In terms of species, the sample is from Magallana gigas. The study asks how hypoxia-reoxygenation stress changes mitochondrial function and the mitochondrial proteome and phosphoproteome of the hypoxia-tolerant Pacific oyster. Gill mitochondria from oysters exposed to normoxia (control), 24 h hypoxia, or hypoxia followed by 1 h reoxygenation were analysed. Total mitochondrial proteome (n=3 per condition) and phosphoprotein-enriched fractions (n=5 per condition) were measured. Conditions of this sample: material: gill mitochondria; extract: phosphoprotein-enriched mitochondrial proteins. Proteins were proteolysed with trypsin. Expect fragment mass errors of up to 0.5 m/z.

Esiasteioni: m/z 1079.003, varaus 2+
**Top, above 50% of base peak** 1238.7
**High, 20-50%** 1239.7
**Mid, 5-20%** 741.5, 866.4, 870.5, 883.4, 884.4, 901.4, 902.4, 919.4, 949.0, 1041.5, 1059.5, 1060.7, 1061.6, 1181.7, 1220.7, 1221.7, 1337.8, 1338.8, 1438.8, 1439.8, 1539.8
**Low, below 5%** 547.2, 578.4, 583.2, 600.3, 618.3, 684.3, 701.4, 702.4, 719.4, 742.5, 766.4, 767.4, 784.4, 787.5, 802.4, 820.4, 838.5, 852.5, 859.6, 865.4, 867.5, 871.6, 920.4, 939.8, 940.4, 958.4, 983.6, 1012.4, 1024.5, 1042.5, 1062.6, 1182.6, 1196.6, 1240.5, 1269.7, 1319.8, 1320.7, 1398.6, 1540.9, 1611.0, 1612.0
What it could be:
- SNDDDATTVGTPLEYGQVFK, firm
Modified residues: none | Formula: C93H141N23O36 | Backbone bonds with an ion: 10 of 19 | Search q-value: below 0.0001 | Precursor neutral mass: 2155.991 Da | Residues the ladder does not order: S1-D5, T11-P12, G16-K20
Labelled peaks: 547.2 -> b5, 578.4 -> y5, 600.3 -> b6-18, 701.4 -> b7-18, 719.4 -> b7, 741.5 -> y6, 742.5 -> y6 M+1, 802.4 -> b8-18, 820.4 -> b8, 852.5 -> y7-18, 870.5 -> y7, 871.6 -> y7 M+1, 901.4 -> b9-18, 919.4 -> b9, 920.4 -> b9 M+1, 958.4 -> b10-18, 983.6 -> y8, 1059.5 -> b11-18, 1181.7 -> y10, 1182.6 -> y10 M+1, 1220.7 -> y11-18, 1238.7 -> y11, 1239.7 -> y11 M+1, 1269.7 -> b13-18, 1319.8 -> y12-18, 1337.8 -> y12, 1338.8 -> y12 M+1, 1398.6 -> b14-18, 1438.8 -> y13, 1439.8 -> y13 M+1, 1539.8 -> y14, 1540.9 -> y14 M+1, 1611.0 -> y15, 1612.0 -> y15 M+1